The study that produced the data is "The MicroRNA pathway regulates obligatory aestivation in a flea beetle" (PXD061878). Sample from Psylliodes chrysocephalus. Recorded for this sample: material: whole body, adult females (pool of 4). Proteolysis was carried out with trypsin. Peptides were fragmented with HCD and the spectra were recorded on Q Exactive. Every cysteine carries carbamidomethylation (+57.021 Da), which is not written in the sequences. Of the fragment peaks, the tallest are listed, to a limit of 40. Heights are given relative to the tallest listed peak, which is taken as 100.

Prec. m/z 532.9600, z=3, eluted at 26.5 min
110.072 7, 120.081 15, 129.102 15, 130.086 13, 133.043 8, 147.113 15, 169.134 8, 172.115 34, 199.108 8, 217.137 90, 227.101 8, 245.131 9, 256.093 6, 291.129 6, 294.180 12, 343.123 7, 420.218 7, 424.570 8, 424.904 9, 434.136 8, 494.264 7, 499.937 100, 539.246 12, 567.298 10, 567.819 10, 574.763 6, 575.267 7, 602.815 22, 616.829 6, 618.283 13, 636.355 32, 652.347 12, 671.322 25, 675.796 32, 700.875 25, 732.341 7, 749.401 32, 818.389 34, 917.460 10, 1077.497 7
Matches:
1) VPEHQRPQFLAFK (prob. 99%)
Modified residues: none
Formula: C75H113N21O18
Error: +0.6 ppm
Bond coverage: 7 of 12
From protein: ATP synthase subunit d, mitochondrial (PSYICH_LOCUS6147, A0A9P0CL57)
Location: 20-32
Species: Psylliodes chrysocephalus
Observed mass: 1595.858 Da
Fragment matches: 110.07 [immonium H], 120.08 [immonium F], 129.10 [y1-H2O], 130.09 [y1-NH3], 147.11 [y1], 169.13 [a2], 294.18 [y2], 424.57 [y10^3], 424.90 [y10^3 M+1], 499.94 [y12^3], 567.82 [y9^2], 616.83 [b10^2], 636.36 [y10^2], 652.35 [b11^2], 700.88 [y11^2], 749.40 [y12^2]
Probably co-isolated: MIDSACVFHNASSR (3+), giving 245.13 [b2], 420.22 [y4], 671.32 [y6], 818.39 [y7], 917.46 [y8]